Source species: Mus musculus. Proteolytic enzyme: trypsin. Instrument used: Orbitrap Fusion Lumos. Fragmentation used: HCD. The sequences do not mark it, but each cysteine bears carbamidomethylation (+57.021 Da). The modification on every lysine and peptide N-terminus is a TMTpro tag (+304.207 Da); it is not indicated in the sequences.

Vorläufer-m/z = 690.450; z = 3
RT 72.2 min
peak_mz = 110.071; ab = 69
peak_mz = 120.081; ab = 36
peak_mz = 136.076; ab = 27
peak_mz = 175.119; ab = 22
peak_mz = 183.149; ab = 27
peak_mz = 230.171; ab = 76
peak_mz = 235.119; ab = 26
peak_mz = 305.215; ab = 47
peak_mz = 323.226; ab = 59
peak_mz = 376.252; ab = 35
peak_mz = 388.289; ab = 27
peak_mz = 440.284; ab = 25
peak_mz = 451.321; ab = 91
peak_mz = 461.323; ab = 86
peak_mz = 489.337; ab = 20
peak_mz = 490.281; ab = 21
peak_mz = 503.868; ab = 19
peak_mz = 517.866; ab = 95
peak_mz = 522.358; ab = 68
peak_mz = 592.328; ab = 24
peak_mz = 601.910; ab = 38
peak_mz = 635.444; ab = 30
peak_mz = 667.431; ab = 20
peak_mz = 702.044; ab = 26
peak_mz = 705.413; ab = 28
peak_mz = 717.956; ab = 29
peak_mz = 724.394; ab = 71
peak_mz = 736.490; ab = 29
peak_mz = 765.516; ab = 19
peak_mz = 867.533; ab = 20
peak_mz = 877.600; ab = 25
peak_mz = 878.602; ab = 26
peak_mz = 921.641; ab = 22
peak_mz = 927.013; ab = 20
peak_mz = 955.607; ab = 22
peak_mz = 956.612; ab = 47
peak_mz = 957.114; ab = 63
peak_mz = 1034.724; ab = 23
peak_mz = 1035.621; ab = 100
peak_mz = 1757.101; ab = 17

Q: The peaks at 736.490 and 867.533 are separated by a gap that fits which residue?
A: That is a gap of 131.043, so it matches methionine (M) (residue mass 131.040).

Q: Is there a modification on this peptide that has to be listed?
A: No, nothing to report.

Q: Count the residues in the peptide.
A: Its length is 11 residues.

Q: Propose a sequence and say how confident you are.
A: ALKIPAMTIAK, near certain

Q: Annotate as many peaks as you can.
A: 305.215 -> intact tag, 376.252 -> b1, 451.321 -> y1, 461.323 -> b3²⁺, 489.337 -> b2, 517.866 -> b4²⁺, 522.358 -> y2, 601.910 -> b6²⁺, 635.444 -> y3, 667.431 -> b7²⁺, 717.956 -> b8²⁺, 736.490 -> y4, 867.533 -> y5, 921.641 -> b3, 1034.724 -> b4, 1035.621 -> y7

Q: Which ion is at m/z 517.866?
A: The ion b4²⁺ gives the peak at m/z 517.866; it corresponds to the first 4 residues (ALKI), charge 2+.